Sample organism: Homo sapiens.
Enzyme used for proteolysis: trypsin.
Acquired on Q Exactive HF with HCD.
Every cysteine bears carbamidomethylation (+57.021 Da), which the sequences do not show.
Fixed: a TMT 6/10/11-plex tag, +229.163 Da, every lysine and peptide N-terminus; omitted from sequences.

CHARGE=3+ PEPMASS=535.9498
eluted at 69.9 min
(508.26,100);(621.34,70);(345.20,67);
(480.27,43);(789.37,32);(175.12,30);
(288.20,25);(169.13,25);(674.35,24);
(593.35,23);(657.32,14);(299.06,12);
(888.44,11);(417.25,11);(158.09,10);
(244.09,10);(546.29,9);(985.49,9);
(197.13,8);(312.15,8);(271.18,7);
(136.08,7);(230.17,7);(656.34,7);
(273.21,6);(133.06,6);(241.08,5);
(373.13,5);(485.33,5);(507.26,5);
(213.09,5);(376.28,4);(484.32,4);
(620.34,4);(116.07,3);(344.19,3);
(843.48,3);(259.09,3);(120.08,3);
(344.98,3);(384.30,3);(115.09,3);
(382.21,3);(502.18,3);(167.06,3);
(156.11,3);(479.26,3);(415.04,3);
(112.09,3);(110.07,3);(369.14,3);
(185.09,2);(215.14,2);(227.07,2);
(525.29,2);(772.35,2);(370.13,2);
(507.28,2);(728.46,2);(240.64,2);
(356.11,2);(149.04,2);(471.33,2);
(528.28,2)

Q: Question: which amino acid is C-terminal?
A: R (arginine).

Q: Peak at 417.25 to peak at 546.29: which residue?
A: Measured gap 129.04 versus residue mass 129.04: a match to glutamate (E).

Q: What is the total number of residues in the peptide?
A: 11 residues long.

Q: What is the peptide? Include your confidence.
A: DYIPVDQEELR
Match confidence: 99%

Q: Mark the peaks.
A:
508.26  b2
621.34  b3
345.20  b1
480.27  a2
789.37  y6
175.12  y1
288.20  y2
169.13  int(PV-CO)
674.35  y5
593.35  a3
657.32  y5-NH3
888.44  y7
417.25  y3
158.09  y1-NH3
244.09  int(DQ)
546.29  y4
985.49  y8
197.13  int(PV)
312.15  int(PVD)
271.18  y2-NH3
136.08  Y immonium
230.17  whole tag
656.34  y5-H2O
241.08  int(EE-H2O)
373.13  int(DQE)
259.09  int(EE)
502.18  int(DQEE)
112.09  R-NH3 immonium
772.35  y6-NH3
528.28  y4-H2O

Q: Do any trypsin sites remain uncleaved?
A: Zero missed sites.

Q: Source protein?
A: Cytoplasmic dynein 1 heavy chain 1 (DYNC1H1, Q14204), residues 2880 to 2890.

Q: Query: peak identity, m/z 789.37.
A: Ion: y6. m/z: 789.37. Corresponds to the last 6 residues (DQEELR), charge 1+.